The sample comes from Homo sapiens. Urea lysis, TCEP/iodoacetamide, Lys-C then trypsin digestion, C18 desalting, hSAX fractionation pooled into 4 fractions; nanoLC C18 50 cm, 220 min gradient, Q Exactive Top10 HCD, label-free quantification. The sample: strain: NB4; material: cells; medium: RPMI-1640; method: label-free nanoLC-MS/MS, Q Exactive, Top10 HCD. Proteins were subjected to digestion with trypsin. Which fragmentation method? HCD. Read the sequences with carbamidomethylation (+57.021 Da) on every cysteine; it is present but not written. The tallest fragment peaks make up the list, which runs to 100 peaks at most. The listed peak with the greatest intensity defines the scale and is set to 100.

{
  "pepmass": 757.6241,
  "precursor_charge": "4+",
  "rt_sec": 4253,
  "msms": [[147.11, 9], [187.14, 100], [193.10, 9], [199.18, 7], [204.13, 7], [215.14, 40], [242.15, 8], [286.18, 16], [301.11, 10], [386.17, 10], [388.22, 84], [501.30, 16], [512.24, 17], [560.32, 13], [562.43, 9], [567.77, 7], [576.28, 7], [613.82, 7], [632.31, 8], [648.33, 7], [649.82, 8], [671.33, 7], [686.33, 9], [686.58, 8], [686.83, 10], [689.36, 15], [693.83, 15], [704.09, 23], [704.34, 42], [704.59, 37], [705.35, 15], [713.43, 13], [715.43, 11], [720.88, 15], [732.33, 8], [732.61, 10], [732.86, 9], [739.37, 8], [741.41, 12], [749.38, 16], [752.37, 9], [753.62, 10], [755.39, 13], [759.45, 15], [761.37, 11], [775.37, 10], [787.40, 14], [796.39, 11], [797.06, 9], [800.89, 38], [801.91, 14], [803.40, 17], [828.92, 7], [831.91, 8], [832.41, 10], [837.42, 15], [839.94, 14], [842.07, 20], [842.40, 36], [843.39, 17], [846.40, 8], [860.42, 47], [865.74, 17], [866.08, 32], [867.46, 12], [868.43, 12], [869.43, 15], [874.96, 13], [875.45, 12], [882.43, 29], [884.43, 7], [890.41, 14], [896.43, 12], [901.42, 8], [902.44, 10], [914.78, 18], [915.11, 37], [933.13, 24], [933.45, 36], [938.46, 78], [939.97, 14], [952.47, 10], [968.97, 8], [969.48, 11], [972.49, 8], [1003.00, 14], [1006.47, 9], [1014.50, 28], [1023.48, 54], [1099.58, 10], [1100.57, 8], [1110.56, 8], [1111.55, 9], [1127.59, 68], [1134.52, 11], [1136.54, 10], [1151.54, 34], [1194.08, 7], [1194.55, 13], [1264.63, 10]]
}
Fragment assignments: a2 187.14, y23+++ 938.46, y8 1023.48, y7 860.42, y23++++ iso1 704.34, b2 215.14, b14++ 800.89, y23++++ iso2 704.59, y22+++ iso1 915.11, y7-H2O 842.40, y9 1151.54, y21+++ iso1 866.08, b15++ 882.43, y23++++ 704.09, y20+++ 842.07, y22+++ 914.78, y8++ 512.24, y6 803.40, b8 843.39, y21+++ 865.74, b3 286.18, y11-H2O++ 705.35, y5 689.36, b13++ 720.88, b17++ 1003.00, y4 560.32, y9-NH3 1134.52, y19+++ 796.39, int. GNE 301.11, y18++ 1136.54, y22++++ iso2 686.83, y10 1264.63, y8-NH3 1006.47, y1 147.11, y22++++ 686.33, b10 1100.57, int. IQ 242.15, y22++++ iso1 686.58, y9++ 576.28, y19++ 1194.08, b12-NH3++ 648.33, y9-NH3++ 567.77
Call: TIAFAHDSTRVIQCYIQYGNEEQRK
P(correct): 99%
Modified residues: only the fixed ones
Formula: C131H203N39O42S
Theoretical neutral mass: 3026.4669 Da
Precursor error: +0.1 ppm
Share of listed intensity explained: 55%
Backbone bonds with an ion: 18 of 24
Protein's organism: Homo sapiens
Precursor neutral mass: 3026.467 Da